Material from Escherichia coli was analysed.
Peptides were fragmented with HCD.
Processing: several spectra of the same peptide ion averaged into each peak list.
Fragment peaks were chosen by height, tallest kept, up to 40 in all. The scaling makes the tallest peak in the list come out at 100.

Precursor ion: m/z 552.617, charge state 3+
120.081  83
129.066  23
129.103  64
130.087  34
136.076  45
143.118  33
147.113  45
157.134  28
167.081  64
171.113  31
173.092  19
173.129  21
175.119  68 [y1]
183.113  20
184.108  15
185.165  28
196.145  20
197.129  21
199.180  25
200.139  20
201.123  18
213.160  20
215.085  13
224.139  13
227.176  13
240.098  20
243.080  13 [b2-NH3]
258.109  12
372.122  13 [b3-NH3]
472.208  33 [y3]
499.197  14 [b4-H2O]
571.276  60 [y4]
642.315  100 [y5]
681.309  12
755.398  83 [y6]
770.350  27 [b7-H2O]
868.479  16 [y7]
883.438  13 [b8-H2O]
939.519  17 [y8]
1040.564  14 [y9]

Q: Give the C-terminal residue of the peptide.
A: R = arginine.

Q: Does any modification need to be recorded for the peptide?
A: Yes, it has carbamidomethylation on C12.

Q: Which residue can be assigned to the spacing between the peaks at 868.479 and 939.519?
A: They sit 71.040 apart, and that matches alanine (A) (residue mass 71.037).

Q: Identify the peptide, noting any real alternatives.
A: QMEQVTAILAVC(+57.02)HR (confidence 99%)